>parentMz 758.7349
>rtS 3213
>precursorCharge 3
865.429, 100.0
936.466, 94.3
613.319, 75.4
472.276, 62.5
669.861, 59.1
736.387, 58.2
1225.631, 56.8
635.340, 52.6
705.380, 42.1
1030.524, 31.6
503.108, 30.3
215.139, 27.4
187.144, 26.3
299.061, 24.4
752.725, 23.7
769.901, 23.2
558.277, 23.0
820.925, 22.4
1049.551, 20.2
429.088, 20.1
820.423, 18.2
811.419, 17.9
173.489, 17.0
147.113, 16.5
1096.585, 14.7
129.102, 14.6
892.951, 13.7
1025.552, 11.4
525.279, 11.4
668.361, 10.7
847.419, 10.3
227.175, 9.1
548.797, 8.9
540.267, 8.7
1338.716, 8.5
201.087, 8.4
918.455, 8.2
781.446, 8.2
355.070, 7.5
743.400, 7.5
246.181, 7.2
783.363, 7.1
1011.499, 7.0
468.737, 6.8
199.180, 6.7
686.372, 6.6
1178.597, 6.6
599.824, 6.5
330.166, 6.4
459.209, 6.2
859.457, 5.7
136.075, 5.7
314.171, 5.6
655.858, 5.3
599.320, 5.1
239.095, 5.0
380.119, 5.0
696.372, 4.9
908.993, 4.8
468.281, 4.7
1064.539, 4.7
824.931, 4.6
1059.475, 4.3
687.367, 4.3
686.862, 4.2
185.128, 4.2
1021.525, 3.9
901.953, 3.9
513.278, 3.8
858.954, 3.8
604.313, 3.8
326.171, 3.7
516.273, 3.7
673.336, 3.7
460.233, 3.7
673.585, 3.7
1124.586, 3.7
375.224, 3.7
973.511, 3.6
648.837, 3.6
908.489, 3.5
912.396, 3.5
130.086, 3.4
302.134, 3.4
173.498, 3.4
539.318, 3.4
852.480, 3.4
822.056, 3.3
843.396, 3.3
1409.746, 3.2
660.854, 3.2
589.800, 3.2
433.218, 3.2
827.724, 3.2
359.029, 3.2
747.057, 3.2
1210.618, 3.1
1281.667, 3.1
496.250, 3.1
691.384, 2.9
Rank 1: TLDEVKPEIAELAETYPEVK (0.99)
Chemical formula: C102H164N22O36
Matched intensity: 81%
Cleavages seen: 16 of 19
Precursor neutral mass: 2273.183 Da
What each peak is:
y1-H2O	129.102
y1-NH3	130.086
Y immonium	136.075
y1	147.113
internal-IA	185.128
a2	187.144
internal-AE	201.087
b2	215.139
y2	246.181
internal-AET	302.134
internal-EIA	314.171
internal-PEV	326.171
b3	330.166
y3	375.224
y7²⁺	433.218
b4	459.209
internal-KPEI	468.281
y8²⁺	468.737
y4	472.276
b9²⁺	513.278
y9-H2O²⁺	516.273
y9²⁺	525.279
b5-H2O	540.267
b10²⁺	548.797
b5	558.277
y10²⁺	589.800
b11-H2O²⁺	604.313
b11²⁺	613.319
y5	635.340
b12-H2O²⁺	660.854
b6-H2O	668.361
b12²⁺	669.861
b6	686.372
b13-H2O²⁺	696.372
b13²⁺	705.380
y6	736.387
parent-H2O³⁺	752.725
b14²⁺	769.901
b15-H2O²⁺	811.419
b15²⁺	820.423
b15²⁺ isotope	820.925
y7-H2O	847.419
y15²⁺	858.954
y15²⁺ isotope	859.457
y7	865.429
b16-H2O²⁺	892.951
b16²⁺	901.953
y16²⁺	908.489
y16²⁺ isotope	908.993
y8-H2O	918.455
y8	936.466
y18-H2O²⁺	1021.525
b9	1025.552
y18²⁺	1030.524
y9	1049.551
b19²⁺	1064.539
b10	1096.585
y10	1178.597
b11	1225.631
b12	1338.716
b13	1409.746

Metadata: The protein sample was treated with trypsin for digestion. The spectra come from Orbitrap Fusion, and fragmentation was by HCD.